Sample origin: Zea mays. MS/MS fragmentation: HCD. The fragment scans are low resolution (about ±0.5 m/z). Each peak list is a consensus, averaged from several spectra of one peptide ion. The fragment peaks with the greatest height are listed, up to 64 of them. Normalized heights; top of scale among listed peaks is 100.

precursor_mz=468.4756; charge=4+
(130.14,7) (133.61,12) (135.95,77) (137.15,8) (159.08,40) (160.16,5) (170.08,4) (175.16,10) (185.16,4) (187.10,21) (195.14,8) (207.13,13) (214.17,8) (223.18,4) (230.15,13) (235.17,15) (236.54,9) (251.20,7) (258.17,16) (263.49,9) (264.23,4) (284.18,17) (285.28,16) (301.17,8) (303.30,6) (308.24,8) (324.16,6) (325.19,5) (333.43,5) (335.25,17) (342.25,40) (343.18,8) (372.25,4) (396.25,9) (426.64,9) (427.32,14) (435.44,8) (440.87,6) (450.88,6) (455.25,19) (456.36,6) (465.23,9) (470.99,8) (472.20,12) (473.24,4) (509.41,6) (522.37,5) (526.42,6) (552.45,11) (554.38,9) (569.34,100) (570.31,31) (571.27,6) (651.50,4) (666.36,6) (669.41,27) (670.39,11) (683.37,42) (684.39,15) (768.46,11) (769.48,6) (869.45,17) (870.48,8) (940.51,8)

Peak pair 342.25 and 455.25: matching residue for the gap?
A difference of 113.00 is observed; it matches leucine or isoleucine (L/I), residue mass 113.08.

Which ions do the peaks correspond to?
135.95 = imm Y, 159.08 = imm W, 175.16 = y1, 187.10 = b2-H2O, 324.16 = b3-H2O, 335.25 = y2, 342.25 = b3, 427.32 = a4, 435.44 = y6²⁺, 455.25 = b4, 456.36 = b4 M+1, 470.99 = y7²⁺, 472.20 = y3, 473.24 = y3 M+1, 526.42 = a5, 552.45 = y8²⁺, 554.38 = b5, 569.34 = y4, 570.31 = y4 M+1, 666.36 = y5-NH3, 669.41 = b6, 670.39 = b6 M+1, 683.37 = y5, 684.39 = y5 M+1, 768.46 = b7, 769.48 = b7 M+1, 869.45 = y6, 870.48 = y6 M+1, 940.51 = y7

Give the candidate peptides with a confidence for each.
FGHLVDVYAWNPHC[Carbamidomethyl]R (prob. 0.99)

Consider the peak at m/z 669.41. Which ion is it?
It is b6 at m/z 669.41: the first 6 residues (FGHLVD), charge 1+.